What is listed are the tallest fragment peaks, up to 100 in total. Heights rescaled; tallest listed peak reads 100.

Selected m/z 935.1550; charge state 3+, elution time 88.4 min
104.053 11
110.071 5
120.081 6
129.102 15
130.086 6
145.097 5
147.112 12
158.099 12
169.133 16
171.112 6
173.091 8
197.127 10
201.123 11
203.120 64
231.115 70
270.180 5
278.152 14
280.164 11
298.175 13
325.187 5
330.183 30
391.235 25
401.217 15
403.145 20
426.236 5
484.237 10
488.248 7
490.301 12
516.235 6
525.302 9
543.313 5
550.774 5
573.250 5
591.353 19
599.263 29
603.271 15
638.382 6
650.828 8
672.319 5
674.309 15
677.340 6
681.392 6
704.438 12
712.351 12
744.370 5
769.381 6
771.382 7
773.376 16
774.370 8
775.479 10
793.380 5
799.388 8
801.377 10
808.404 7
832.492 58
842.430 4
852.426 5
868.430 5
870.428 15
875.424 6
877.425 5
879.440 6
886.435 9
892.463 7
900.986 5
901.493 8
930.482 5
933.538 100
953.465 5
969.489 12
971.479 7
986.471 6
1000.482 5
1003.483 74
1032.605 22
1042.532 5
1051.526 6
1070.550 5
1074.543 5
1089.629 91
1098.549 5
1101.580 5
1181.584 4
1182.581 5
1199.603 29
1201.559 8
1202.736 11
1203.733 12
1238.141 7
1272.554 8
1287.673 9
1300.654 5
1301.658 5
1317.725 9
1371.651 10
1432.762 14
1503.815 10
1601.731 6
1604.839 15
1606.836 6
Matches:
- MVVASDKSGQPVTADDLGVTGALTVLMK, near certain, 99%
Modified residues: none | Intensity explained: 77% | Bonds covered: 24 of 27 | Protein's organism: Homo sapiens | Observed mass: 2802.443 Da | Order not shown by the fragments: M1-V2, K7-G9
Peak assignments: 104.05 imm M; 129.10 y1-H2O; 130.09 y1-NH3; 145.10 int(TA-CO); 147.11 y1; 169.13 int(PV-CO); 171.11 int(VA); 173.09 int(TA); 197.13 int(PV); 201.12 int(VT); 203.12 a2; 231.12 b2; 270.18 int(VVA); 278.15 y2; 280.16 int(PVT-H2O); 298.18 int(PVT); 325.19 int(QPV); 330.18 b3; 391.24 y3; 401.22 b4; 403.15 int(TADD); 484.24 int(PVTAD); 488.25 b5; 490.30 y4; 550.77 b11 2+; 591.35 y5; 599.26 int(PVTADD); 603.27 b6; 650.83 b13 2+; 677.34 b14-H2O 2+; 704.44 y6; 775.48 y7; 801.38 b16 2+; 832.49 y8; 875.42 b9; 877.43 b18-H2O 2+; 886.44 b18 2+; 892.46 y18-NH3 2+; 900.99 y18 2+; 901.49 y18 2+ M+1; 933.54 y9; 986.47 b20 2+; 1003.48 b10; 1032.61 y10; 1089.63 y11; 1098.55 b23-NH3 2+; 1181.58 b12-H2O; 1182.58 b12-NH3; 1199.60 b12; 1202.74 y12; 1203.73 y12 M+1; 1300.65 b13; 1301.66 b13 M+1; 1317.73 y13; 1432.76 y14; 1503.82 y15; 1601.73 b16; 1604.84 y16

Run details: The sample derives from Homo sapiens. Experimental condition: extract: whole proteome; method: triplex SILAC (light/medium/heavy), basic reversed-phase fractionation, Q Exactive; silac mix: light lenalidomide 1 uM, medium lenalidomide 10 uM, heavy DMSO; fraction: 23. The digesting enzyme was trypsin. These are HCD spectra.